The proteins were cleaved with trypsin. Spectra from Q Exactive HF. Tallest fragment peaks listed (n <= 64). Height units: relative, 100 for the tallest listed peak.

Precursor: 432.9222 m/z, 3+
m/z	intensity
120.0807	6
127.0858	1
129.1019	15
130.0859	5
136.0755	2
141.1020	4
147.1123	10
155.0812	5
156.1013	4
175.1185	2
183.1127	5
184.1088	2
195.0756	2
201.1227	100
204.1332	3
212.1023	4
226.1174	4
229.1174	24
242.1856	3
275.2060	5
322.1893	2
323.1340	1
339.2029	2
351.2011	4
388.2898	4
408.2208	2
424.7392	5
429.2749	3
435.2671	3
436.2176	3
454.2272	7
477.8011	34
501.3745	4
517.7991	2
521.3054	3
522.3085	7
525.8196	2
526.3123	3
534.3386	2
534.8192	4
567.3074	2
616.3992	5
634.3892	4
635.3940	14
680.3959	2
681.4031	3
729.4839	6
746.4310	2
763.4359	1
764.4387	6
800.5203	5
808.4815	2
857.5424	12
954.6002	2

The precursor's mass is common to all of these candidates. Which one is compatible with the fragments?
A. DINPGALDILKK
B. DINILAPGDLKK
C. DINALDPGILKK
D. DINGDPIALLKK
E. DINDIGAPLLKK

Answer: A (DINPGALDILKK). Ion types: b and y; matched: 13 for A, 7 for B, 8 for C, 8 for D and 8 for E.

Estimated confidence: 99%
Peak labels: int. PG-CO = 127.0858, y1-H2O = 129.1019, y1-NH3 = 130.0859, y1 = 147.1123, int. PG = 155.0812, int. NP-CO = 184.1088, a2 = 201.1227, int. NP = 212.1023, int. PGA = 226.1174, b2 = 229.1174, int. LK = 242.1856, y2 = 275.2060, int. PGAL = 339.2029, y3 = 388.2898, y8++ = 429.2749, int. PGALD = 454.2272, y9++ = 477.8011, y4 = 501.3745, y10-H2O++ = 525.8196, y10-NH3++ = 526.3123, y10++ = 534.8192, b11-NH3++ = 567.3074, y5 = 616.3992, y6 = 729.4839, y7 = 800.5203, y8 = 857.5424, y9 = 954.6002
Probable co-eluting peptide: VEIGLFGK (2+, m/z 431.75): y2 = 204.1332, y3 = 351.2011, y5 = 521.3054, y6 = 634.3892, y7 = 763.4359